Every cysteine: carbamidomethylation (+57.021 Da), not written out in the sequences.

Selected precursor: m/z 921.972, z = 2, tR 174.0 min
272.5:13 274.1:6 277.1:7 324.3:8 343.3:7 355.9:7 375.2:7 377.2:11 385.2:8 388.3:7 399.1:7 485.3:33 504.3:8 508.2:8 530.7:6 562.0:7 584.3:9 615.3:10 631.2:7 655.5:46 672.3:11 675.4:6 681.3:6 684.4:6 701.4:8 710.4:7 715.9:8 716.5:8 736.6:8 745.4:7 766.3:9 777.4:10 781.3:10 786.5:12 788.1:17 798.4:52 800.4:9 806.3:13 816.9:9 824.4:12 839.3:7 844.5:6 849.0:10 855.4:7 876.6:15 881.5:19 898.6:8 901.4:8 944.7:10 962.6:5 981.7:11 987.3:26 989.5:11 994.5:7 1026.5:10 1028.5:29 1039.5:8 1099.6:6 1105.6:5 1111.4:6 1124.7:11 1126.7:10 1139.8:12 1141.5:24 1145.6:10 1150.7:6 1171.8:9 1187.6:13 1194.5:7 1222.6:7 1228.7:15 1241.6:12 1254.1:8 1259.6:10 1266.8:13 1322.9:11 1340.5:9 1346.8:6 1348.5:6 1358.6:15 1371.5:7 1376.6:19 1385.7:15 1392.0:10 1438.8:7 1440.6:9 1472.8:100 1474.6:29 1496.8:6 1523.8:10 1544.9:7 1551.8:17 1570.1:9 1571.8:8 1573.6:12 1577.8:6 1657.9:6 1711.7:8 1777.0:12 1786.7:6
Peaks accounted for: a4 = 343.3, y3 = 485.3, y4 = 584.3, b6 = 615.3, y5 = 655.5, b7-H2O = 684.4, y6-NH3 = 781.3, y6 = 798.4, y8 = 1026.5, y9 = 1141.5, y10 = 1228.7, b12-H2O = 1241.6, b12 = 1259.6, b13 = 1358.6, y12 = 1472.8, y13 = 1573.6
Hits:
1. LGVTPFSDIDE(me)AVFYR (strong, 90%)
PTMs: methylation on E11 | Chemical formula: C86H127N19O26 | Calculated monoisotopic mass: 1841.9200 Da | Bond coverage: 9 of 15 | From protein: Nascent polypeptide-associated complex subunit beta (CGC20_28025, A0A3S7XBD2) | Protein positions: 47-62 | Taxon: Leishmania donovani | Residues the ladder does not order: L1-V3, P5-F6, I9-D10, F14-R16

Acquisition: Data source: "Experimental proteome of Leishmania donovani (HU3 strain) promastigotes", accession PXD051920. Source organism: Leishmania donovani. Recorded for this sample: strain: HU3; material: promastigote cells; time: mid-logarithmic growth phase; medium: RPMI with 10% fetal bovine serum and hemin. The digesting enzyme was trypsin. MS used: LTQ Orbitrap Velos. Fragments were measured at unit resolution, so match them within 0.5 m/z.